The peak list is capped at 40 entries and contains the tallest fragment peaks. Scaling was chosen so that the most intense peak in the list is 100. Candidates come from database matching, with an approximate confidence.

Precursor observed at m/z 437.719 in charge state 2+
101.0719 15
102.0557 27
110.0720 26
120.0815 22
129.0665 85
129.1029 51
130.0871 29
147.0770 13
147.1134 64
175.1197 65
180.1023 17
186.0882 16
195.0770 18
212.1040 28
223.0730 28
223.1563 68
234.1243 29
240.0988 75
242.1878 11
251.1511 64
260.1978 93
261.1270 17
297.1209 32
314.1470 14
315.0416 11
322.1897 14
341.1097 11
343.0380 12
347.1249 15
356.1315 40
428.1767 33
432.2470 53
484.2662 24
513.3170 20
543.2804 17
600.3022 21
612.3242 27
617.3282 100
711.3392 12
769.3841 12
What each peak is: 101.0719 -> immonium Q, 102.0557 -> a1, 129.1029 -> y1-H2O, 130.0871 -> y1-NH3, 147.1134 -> y1, 240.0988 -> b2-H2O, 242.1878 -> y2-H2O, 260.1978 -> y2, 297.1209 -> b3-H2O, 314.1470 -> int. QGQ, 432.2470 -> y4, 543.2804 -> y5-NH3, 600.3022 -> y6-NH3, 617.3282 -> y6
ID: EQGQGDLK (prob. 98%)
PTMs: none
Explained intensity: 45%
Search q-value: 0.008
Source protein: Signal recognition particle subunit SRP72 (SRP72, O76094)
Taxon: Homo sapiens
Precursor neutral mass: 873.423 Da
Residues the ladder does not order: E1-Q2, G3-Q4, G5-D6

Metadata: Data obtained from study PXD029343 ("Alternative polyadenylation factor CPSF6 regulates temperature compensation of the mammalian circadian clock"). Material from Homo sapiens was analysed. The sample: strain: U-2 OS; material: cells. Protease used: trypsin. Spectra were recorded on Q Exactive HF using HCD fragmentation.